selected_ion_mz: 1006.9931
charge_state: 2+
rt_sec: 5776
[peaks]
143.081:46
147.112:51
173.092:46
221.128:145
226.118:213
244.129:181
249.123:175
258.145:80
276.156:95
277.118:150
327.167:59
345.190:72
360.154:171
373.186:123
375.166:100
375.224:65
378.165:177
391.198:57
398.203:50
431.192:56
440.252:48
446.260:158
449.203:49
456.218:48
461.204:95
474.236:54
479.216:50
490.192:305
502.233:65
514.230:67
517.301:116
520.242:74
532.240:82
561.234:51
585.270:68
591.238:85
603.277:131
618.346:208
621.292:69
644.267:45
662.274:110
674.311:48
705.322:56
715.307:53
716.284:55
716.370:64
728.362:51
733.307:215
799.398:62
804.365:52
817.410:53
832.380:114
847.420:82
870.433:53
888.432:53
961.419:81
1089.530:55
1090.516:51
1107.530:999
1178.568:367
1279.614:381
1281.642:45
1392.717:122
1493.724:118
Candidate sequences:
- AATFETLTAPYNDTAAVEK - very strong, 99%
Modified residues: none | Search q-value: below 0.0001 | Species: Glycine max | Neutral mass: 2011.972 Da
Assignments:
143.081 b2
147.112 y1
173.092 internal AT
221.128 internal TF-CO
226.118 b3-H2O
244.129 b3
249.123 internal TF
258.145 y2-H2O
276.156 y2
277.118 internal FE
360.154 internal TFE-H2O
373.186 b4-H2O
375.166 internal PYN
375.224 y3
378.165 internal TFE
391.198 b4
446.260 y4
449.203 internal ATFE
479.216 internal TFET
490.192 internal PYND
502.233 b5-H2O
517.301 y5
520.242 b5
591.238 internal PYNDT
603.277 b6-H2O
618.346 y6
621.292 b6
662.274 internal PYNDTA
716.370 b7-H2O
817.410 b8-H2O
847.420 y8
888.432 b9-H2O
1089.530 y10-H2O
1090.516 y10-NH3
1107.530 y10
1178.568 y11
1279.614 y12
1392.717 y13

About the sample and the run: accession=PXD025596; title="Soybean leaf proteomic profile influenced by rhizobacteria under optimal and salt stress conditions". Source species: Glycine max. Sample conditions: material: leaf; setting: growth chamber, vermiculite; time: 28 days after planting. The digest was prepared with trypsin. Acquisition was done on Q Exactive HF.